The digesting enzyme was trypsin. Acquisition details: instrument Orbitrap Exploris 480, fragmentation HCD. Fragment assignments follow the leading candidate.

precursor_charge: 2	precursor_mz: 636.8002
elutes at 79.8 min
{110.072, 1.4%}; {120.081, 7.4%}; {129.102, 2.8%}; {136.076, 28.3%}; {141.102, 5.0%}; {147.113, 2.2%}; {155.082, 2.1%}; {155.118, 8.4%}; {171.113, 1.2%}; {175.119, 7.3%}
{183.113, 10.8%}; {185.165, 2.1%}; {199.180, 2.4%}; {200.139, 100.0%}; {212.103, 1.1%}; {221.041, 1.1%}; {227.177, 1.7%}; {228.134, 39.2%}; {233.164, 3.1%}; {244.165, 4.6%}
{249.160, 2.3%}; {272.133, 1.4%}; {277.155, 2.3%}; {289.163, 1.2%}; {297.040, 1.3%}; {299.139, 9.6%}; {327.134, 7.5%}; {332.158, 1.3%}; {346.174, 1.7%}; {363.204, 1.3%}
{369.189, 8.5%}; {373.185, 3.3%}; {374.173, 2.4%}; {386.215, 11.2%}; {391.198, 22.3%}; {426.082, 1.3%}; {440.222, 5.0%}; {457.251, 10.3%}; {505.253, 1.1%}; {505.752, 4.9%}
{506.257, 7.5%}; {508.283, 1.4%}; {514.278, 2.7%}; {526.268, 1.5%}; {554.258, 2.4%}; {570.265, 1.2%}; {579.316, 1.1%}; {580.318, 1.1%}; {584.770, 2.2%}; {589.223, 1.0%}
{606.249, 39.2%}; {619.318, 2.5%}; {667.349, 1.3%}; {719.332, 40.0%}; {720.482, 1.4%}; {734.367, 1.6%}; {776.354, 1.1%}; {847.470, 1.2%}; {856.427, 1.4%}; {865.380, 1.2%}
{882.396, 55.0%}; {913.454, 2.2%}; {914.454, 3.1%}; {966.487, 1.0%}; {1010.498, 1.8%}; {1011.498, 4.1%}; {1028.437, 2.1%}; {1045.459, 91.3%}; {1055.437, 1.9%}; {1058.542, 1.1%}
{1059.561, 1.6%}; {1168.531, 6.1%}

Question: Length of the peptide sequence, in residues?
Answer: 10 residues.

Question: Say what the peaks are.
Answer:
m/z 200.14: a2
m/z 1045.46: y8
m/z 882.40: y7
m/z 719.33: y6
m/z 228.13: b2
m/z 606.25: y5
m/z 136.08: immonium Y
m/z 391.20: b3
m/z 386.22: y3
m/z 457.25: y4
m/z 299.14: YY-CO internal
m/z 369.19: y3-NH3
m/z 327.13: YY internal
m/z 175.12: y1
m/z 440.22: y4-NH3
m/z 373.19: b3-H2O
m/z 554.26: b4
m/z 374.17: b3-NH3
m/z 249.16: IY-CO internal
m/z 277.16: IY internal
m/z 1028.44: y8-NH3
m/z 526.27: a4
m/z 272.13: y2-NH3
m/z 667.35: b5
m/z 363.20: a3
m/z 289.16: y2
m/z 212.10: PN internal
m/z 221.04: C[Methylthio]A internal
m/z 589.22: y5-NH3

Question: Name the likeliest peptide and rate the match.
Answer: NIYYLC[Methylthio]APNR [confident]

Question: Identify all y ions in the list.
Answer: y1, y2, y3, y4, y5, y6, y7 and y8.

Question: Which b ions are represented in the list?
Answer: b2, b3, b4 and b5.